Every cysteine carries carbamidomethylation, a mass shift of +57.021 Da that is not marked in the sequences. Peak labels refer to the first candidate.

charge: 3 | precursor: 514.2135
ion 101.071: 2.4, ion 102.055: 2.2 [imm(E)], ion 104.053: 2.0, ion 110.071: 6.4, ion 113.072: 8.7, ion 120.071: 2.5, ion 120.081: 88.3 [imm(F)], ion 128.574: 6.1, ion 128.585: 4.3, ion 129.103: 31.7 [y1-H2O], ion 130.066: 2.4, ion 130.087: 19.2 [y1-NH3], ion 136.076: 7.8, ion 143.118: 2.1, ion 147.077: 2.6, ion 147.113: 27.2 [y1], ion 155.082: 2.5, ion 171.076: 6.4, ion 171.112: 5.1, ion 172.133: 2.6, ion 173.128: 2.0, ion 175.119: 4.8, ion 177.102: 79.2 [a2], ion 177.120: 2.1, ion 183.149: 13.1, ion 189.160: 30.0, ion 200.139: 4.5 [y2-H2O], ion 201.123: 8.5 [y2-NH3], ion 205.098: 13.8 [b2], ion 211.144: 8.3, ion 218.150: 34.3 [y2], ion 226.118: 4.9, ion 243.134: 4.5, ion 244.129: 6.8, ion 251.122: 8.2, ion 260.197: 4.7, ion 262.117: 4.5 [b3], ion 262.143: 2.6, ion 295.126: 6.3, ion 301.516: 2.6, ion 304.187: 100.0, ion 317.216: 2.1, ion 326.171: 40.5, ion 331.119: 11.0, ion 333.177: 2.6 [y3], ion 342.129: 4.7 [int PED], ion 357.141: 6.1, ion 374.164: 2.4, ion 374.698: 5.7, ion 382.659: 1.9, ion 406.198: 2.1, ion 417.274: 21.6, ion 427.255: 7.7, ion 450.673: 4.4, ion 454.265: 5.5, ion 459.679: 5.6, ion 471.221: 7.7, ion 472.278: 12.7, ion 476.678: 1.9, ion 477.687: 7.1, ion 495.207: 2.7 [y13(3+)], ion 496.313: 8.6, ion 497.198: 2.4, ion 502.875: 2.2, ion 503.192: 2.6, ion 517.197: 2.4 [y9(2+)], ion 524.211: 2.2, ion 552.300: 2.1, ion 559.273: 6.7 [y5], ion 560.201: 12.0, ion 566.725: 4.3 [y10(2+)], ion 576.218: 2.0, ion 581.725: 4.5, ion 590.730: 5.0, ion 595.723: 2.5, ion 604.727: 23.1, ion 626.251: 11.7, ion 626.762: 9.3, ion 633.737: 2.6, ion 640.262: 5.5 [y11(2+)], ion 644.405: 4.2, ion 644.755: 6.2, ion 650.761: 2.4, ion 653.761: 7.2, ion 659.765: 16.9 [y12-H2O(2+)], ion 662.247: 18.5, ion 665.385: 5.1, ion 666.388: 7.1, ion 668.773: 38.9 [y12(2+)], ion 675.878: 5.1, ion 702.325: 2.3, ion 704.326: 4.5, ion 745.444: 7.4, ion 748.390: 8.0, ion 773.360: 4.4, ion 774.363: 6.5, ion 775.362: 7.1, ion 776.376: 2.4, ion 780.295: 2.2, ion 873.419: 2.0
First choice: GFGFVDFSSPEDAK with a calcium ion in place of two protons (+37.947 Da); the site is not settled
ID confidence: fairly confident, 90%
Also possible: none found
Taxon: Gallus gallus | Observed mass: 1539.619 Da

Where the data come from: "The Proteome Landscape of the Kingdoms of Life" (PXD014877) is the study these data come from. For digestion, trypsin was used. Mass spectrometer: Q Exactive. Fragmentation method: HCD.